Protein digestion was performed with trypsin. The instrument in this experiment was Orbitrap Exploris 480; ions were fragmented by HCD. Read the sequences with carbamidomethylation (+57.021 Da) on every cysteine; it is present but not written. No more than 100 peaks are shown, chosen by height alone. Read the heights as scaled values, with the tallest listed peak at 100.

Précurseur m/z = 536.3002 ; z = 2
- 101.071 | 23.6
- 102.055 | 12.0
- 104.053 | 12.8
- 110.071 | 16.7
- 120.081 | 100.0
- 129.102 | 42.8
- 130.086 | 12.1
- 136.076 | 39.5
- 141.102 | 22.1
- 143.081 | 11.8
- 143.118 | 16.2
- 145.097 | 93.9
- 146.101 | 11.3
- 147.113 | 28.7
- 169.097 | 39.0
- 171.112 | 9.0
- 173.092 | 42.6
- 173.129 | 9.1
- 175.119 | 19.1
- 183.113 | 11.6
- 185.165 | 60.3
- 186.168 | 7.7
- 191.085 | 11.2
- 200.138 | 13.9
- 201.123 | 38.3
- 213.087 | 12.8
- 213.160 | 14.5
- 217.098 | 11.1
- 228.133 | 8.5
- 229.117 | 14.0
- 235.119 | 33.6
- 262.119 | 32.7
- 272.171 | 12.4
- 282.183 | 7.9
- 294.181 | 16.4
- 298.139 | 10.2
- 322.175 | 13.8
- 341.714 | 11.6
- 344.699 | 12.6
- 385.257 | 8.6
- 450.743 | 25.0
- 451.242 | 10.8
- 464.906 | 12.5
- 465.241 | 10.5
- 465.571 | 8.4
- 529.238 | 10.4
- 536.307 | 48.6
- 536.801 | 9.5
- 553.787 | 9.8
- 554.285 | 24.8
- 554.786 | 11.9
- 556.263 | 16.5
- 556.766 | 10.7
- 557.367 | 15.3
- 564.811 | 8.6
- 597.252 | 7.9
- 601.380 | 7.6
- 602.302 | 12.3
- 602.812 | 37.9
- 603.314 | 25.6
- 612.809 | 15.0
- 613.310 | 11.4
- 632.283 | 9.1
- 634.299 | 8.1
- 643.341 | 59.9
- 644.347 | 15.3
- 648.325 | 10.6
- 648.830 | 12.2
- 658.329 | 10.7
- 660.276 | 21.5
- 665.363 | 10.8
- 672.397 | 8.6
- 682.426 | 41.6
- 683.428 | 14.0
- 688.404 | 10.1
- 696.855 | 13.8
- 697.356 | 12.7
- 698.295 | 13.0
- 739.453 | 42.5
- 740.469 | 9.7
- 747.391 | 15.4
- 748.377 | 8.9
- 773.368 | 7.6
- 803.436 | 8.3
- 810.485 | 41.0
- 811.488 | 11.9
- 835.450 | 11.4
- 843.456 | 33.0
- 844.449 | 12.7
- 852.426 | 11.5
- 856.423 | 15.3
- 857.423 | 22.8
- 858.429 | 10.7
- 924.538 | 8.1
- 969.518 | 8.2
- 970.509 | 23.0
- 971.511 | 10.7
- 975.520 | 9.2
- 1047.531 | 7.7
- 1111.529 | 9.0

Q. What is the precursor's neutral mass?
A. 1070.586 Da, obtained as 2 × (m/z − 1.00728).

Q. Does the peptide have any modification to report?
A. No modification to report.

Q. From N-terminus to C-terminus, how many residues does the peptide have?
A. 10 amino acid residues.

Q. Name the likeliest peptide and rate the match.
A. FNAGPSILPR
Certainty: 0.99

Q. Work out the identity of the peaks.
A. 120.081 (immonium F), 175.119 (y_1), 262.119 (b_2), 272.171 (y_2), 341.714 (y_6++), 385.257 (y_3), 682.426 (y_6), 683.428 (y_6 iso1), 739.453 (y_7), 810.485 (y_8), 811.488 (y_8 iso1), 924.538 (y_9)

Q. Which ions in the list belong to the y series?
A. y1, y2, y3, y6, y7, y8 and y9.